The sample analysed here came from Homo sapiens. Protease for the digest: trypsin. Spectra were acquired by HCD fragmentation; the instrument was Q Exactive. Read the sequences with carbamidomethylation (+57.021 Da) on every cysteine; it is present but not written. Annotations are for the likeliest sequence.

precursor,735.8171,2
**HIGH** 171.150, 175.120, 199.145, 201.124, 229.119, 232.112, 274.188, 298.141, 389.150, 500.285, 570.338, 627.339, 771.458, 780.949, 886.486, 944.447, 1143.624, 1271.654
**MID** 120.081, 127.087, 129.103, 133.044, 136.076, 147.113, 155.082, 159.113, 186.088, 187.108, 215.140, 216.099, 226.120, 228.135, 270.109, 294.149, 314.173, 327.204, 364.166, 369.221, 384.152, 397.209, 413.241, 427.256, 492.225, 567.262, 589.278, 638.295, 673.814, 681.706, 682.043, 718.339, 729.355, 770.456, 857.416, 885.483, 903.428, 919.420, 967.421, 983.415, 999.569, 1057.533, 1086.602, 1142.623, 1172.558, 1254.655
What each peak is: 147.113 y1 +K; 294.149 y2 +M[Oxidation]; 983.415 y8; 229.119 b2 +VE; 389.150 b3 +C; 129.103 y1-18; 919.420 y8-64; 201.124 a2; 133.044 imm. C(cam)
Call: VECVGDDIAW[Dioxidation]M[Oxidation]K [35%]; else none of these [65%]